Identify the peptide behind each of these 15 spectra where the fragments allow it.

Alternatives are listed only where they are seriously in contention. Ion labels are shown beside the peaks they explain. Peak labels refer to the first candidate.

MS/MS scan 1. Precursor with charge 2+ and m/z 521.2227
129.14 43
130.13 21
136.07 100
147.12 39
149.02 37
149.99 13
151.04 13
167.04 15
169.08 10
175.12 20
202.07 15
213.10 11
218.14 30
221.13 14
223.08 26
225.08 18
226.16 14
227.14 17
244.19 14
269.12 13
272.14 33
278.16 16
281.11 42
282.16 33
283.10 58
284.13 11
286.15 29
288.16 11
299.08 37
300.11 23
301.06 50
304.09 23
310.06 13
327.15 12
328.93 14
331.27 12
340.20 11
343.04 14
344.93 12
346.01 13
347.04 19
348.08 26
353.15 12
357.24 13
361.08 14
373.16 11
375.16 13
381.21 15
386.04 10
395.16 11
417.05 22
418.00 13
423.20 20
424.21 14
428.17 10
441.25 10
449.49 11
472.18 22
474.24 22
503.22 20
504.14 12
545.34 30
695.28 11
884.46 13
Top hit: none found

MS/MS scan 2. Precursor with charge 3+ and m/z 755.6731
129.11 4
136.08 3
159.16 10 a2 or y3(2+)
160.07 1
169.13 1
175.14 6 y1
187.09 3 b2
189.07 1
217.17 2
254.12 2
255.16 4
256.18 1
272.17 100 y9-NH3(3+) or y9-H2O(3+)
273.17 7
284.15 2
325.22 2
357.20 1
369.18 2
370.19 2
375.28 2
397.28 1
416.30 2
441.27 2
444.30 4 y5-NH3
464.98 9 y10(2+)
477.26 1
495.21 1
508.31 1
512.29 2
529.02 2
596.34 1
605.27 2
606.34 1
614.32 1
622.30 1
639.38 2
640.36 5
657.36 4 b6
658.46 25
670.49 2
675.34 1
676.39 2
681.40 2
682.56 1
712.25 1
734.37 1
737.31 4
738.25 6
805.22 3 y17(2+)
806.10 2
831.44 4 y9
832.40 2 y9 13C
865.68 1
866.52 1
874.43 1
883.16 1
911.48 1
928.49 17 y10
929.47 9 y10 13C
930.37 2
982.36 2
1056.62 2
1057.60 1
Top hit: SVSESS[+79.9663]PGDSPVKPPEGSSGAAR - tentative; alternatively SVS[+79.9663]ESSPGDSPVKPPEGSSGAAR - doubtful; alternatively SVSES[+79.9663]SPGDSPVKPPEGSSGAAR - doubtful; alternatively SVSESSPGDS[+79.9663]PVKPPEGSSGAAR - doubtful
From protein: Caskin-1 (Caskin1, Q6P9K8) | Species: Mus musculus

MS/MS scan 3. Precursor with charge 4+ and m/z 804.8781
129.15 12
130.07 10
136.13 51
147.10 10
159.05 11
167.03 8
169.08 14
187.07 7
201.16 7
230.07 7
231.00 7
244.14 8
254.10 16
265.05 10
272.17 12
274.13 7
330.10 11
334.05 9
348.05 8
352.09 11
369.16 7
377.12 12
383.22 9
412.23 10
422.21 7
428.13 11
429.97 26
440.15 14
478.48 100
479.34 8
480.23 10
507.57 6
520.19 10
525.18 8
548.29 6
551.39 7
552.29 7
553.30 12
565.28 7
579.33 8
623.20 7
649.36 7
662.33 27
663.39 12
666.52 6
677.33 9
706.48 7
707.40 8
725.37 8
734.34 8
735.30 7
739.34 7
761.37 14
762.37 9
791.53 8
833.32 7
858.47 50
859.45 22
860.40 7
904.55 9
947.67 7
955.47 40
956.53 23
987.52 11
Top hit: unidentified

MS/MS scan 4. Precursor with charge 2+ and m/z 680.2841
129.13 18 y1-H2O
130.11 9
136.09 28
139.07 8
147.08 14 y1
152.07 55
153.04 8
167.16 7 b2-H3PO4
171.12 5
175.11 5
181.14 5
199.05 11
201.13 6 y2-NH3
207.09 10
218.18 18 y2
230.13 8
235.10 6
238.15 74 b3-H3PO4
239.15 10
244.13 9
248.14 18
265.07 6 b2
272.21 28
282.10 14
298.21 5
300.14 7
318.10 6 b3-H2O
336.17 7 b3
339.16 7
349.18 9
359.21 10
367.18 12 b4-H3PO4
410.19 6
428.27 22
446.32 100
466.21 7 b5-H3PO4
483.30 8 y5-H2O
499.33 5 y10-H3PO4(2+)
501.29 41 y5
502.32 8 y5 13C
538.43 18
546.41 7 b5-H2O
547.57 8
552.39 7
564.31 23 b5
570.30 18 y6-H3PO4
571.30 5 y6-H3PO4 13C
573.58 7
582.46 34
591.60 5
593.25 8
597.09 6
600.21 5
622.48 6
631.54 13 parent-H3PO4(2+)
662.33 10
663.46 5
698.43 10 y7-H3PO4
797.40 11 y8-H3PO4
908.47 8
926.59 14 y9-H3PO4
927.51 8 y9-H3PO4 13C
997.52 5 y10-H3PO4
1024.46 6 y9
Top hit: S[+79.9663]PAEVKS[+79.9663]PGEAK - confident
Modified residues: phosphorylation on S1 and phosphorylation on S7 | Monoisotopic mass: 1358.5520 Da | Matched intensity: 40% | Cleavages seen: 6 of 11 | From protein: Neurofilament heavy polypeptide (Nefh, P19246) | Species: Mus musculus

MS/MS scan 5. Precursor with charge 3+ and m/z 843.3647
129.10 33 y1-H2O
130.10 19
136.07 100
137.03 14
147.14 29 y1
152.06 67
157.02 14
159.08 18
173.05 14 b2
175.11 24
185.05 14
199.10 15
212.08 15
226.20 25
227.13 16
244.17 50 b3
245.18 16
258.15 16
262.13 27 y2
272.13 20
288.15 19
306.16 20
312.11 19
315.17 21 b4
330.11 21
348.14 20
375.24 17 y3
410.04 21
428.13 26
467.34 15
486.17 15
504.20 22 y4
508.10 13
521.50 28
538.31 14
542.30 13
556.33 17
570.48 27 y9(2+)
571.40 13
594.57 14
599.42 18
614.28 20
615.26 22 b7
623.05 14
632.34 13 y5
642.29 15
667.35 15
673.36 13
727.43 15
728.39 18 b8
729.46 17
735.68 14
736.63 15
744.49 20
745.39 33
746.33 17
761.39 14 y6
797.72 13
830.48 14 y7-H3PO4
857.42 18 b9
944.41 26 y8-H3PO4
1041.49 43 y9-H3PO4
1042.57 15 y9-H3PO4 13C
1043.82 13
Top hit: GDAAGDKLELSEDSPNS[+79.9663]EQELDK at M+1 - tentative; alternatively GDAAGDKLELSEDS[+79.9663]PNSEQELDK at M+1 - doubtful; alternatively GDAAGDKLELS[+79.9663]EDSPNSEQELDK at M+1 - doubtful
From protein: Sickle tail protein (Skt, A2AQ25) | Species: Mus musculus

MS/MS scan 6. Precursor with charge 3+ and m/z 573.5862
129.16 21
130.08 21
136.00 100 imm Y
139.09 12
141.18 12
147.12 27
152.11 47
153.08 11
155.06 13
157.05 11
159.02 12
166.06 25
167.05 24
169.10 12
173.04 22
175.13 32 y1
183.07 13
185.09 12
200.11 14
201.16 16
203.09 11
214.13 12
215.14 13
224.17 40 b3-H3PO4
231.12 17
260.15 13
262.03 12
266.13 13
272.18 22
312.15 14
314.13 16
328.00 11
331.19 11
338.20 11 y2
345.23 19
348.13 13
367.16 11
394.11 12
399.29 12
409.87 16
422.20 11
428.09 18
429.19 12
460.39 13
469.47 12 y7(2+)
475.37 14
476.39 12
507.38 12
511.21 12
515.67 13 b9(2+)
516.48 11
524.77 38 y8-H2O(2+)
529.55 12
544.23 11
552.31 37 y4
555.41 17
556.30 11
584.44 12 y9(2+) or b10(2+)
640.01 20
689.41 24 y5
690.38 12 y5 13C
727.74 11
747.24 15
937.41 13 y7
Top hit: S[+79.9663]PGTETETFHTIYR - tentative; alternatively SPGTETET[+79.9663]FHTIYR - doubtful; alternatively SPGT[+79.9663]ETETFHTIYR - doubtful; alternatively SPGTET[+79.9663]ETFHTIYR - doubtful
From protein: Transmembrane protein 186 (Tmem186, Q9CR76) | Species: Mus musculus

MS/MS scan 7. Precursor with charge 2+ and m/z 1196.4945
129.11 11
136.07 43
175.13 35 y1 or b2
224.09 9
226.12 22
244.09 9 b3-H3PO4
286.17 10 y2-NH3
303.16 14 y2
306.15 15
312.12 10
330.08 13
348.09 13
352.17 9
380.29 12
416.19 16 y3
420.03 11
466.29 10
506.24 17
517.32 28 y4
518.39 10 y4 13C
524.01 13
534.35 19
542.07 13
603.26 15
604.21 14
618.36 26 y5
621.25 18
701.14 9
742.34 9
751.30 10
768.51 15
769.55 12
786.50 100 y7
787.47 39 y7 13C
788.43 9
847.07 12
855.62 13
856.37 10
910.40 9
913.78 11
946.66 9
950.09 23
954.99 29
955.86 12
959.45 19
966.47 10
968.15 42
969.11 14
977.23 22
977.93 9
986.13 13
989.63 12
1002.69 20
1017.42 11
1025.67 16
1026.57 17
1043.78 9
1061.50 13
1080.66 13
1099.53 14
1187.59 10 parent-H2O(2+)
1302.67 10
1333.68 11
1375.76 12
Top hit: SSS[+79.9663]PGAGGGHSTSTSTS[+79.9663]PATTLQR - doubtful; alternatively SSS[+79.9663]PGAGGGHS[+79.9663]TSTSTSPATTLQR - doubtful; alternatively S[+79.9663]SSPGAGGGHSTSTSTS[+79.9663]PATTLQR - doubtful; alternatively SSS[+79.9663]PGAGGGHSTST[+79.9663]STSPATTLQR - doubtful

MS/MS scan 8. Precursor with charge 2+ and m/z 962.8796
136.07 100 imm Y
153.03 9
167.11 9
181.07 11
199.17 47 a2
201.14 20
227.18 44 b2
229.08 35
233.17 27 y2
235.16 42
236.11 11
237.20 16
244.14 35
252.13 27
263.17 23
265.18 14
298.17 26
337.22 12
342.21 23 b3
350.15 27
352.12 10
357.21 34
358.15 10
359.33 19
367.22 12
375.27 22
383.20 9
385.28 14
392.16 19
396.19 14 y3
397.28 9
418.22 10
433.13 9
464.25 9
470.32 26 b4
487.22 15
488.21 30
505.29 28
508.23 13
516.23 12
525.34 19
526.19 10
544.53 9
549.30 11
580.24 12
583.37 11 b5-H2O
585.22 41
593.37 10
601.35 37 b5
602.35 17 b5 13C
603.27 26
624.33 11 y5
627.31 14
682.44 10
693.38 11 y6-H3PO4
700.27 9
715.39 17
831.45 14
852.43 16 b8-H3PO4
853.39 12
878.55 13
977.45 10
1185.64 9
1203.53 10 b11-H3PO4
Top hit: ILDQMPAT[+79.9663]PSS[+79.9663]PMYVD - tentative; alternatively ILDQMPATPS[+79.9663]S[+79.9663]PMYVD - doubtful; alternatively ILDQMPAT[+79.9663]PS[+79.9663]SPMYVD - doubtful
From protein: Dual specificity mitogen-activated protein kinase kinase 4 (Map2k4, P47809) | Species: Mus musculus

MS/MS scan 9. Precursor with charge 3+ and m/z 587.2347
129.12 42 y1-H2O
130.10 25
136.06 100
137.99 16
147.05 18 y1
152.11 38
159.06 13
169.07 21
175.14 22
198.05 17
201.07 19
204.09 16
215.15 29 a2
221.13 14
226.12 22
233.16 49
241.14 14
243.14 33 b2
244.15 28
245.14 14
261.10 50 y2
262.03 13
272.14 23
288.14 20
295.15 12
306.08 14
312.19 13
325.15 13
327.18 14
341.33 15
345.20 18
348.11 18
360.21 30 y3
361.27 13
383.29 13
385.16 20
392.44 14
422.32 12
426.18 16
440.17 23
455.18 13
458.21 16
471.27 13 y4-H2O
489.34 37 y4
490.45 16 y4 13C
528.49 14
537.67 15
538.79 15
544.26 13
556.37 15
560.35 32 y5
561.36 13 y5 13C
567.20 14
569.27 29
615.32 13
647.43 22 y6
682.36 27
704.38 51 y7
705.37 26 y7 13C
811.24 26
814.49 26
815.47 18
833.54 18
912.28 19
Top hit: LETS[+79.9663]DGDEEGSAEVNK - tentative; alternatively LET[+79.9663]SDGDEEGSAEVNK - tentative
From protein: Transient receptor potential cation channel subfamily V member 2 (Trpv2, Q9WTR1) | Species: Mus musculus

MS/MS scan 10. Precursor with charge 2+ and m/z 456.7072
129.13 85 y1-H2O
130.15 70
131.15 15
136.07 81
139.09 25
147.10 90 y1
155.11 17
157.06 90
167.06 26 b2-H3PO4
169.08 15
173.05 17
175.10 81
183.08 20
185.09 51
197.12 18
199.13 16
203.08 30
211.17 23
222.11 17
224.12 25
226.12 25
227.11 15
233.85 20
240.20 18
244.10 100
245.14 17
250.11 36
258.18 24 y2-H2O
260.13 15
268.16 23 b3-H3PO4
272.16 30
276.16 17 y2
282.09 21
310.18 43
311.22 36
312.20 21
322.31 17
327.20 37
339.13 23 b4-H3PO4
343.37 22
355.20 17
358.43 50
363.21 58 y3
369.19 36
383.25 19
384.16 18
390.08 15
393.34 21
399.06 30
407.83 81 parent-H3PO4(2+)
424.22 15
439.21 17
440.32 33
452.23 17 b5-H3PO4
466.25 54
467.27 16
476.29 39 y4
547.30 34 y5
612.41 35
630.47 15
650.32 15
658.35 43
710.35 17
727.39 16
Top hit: S[+79.9663]PTALSEK - leaning; alternatively SPT[+79.9663]ALSEK - doubtful
From protein: Zinc finger protein 318 (Znf318, Q99PP2) | Species: Mus musculus

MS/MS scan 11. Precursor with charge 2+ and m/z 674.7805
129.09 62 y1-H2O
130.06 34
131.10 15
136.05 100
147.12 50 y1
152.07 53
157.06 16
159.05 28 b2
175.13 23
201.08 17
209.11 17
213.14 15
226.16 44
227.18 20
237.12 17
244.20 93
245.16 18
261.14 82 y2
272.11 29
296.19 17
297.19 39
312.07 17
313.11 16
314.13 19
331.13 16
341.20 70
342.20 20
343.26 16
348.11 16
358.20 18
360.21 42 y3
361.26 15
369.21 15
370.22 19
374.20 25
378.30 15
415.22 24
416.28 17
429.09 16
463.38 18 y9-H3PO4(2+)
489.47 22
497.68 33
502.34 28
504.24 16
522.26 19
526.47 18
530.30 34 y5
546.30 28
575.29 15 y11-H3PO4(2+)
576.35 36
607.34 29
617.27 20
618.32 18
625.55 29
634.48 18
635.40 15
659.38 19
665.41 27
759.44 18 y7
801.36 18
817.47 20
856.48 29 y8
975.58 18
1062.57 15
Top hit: TGS[+79.9663]S[+79.9663]PTQGIVNK - fairly confident
Modified residues: phosphorylation on S3 and phosphorylation on S4 | Monoisotopic mass: 1347.5473 Da | Matched intensity: 22% | Cleavages seen: 7 of 11 | From protein: C-Jun-amino-terminal kinase-interacting protein 3 (Mapk8ip3, Q9ESN9) | Species: Mus musculus

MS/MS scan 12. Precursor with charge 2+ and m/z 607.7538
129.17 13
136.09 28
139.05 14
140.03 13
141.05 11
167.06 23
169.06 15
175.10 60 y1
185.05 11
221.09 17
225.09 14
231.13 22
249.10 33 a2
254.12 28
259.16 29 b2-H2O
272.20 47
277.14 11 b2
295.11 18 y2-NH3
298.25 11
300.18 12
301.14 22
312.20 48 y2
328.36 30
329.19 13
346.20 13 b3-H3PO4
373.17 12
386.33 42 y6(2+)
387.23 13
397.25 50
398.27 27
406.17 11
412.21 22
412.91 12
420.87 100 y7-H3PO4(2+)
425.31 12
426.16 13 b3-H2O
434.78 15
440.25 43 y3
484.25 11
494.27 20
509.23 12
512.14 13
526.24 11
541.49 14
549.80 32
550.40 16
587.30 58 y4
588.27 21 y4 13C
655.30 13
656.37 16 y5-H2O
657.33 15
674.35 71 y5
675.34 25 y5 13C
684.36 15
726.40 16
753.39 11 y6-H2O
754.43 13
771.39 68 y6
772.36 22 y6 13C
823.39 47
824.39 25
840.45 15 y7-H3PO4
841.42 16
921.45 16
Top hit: EFS[+79.9663]PSFQHR - confident
Modified residues: phosphorylation on S3 | Monoisotopic mass: 1213.4917 Da | Matched intensity: 47% | Cleavages seen: 7 of 8 | From protein: Junctophilin-3 (Jph3, Q9ET77) | Species: Mus musculus

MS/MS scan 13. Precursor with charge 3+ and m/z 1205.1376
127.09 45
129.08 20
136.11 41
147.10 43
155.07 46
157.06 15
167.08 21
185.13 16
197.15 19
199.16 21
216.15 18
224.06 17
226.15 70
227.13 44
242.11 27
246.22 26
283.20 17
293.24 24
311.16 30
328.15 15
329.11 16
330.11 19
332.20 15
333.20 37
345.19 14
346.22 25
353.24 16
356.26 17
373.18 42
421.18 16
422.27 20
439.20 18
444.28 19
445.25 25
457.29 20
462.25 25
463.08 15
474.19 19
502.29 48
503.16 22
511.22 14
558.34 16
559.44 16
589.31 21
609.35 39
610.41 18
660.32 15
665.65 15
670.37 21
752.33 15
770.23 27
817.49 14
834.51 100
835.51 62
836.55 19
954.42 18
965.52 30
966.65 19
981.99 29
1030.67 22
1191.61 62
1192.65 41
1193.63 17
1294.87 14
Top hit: unidentified

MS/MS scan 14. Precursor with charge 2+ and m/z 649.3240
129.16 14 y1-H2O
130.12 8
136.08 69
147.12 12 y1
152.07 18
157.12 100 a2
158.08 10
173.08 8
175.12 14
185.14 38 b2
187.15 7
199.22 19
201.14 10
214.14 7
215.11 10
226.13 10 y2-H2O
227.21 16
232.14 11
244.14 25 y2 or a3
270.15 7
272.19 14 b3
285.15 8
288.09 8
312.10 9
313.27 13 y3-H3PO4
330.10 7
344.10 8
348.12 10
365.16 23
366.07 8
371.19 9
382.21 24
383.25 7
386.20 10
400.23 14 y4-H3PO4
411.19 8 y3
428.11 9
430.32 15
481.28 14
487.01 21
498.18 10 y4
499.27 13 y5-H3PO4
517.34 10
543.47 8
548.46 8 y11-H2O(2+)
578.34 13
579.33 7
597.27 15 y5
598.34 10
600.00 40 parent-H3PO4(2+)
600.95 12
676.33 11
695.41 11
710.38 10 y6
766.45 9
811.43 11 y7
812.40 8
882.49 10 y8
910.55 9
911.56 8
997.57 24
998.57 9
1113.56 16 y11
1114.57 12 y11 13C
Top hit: ALSGSATLVSS[+79.9663]PK - confident
Modified residues: phosphorylation on S11 | Monoisotopic mass: 1296.6326 Da | Matched intensity: 41% | Cleavages seen: 9 of 12 | From protein: Transmembrane and coiled-coil domains protein 2 (Tmcc2, Q80W04) | Species: Mus musculus

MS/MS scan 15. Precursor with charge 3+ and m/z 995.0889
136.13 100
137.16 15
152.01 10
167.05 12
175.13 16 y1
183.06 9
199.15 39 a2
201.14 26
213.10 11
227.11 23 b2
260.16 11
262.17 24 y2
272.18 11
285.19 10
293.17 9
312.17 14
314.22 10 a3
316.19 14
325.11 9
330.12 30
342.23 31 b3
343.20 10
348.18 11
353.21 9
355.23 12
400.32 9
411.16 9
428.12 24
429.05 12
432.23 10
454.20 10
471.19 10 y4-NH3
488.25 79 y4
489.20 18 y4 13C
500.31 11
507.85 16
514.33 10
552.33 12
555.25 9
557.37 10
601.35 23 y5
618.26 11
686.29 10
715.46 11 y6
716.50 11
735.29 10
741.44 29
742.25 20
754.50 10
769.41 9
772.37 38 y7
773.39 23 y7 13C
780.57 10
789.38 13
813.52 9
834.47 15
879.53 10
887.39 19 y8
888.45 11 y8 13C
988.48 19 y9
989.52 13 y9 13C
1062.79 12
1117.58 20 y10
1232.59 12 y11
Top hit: LLDLS[+79.9663]DSTSVASFPS[+79.9663]ADETDGNLPESR - doubtful; alternatively LLDLSDS[+79.9663]TSVASFPS[+79.9663]ADETDGNLPESR - doubtful; alternatively LLDLSDSTS[+79.9663]VASFPS[+79.9663]ADETDGNLPESR - doubtful; alternatively LLDLSDSTSVAS[+79.9663]FPS[+79.9663]ADETDGNLPESR - doubtful

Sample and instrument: The sample is from Mus musculus. Instrument = Orbitrap Fusion Lumos. Expect fragment mass errors of up to 0.5 m/z.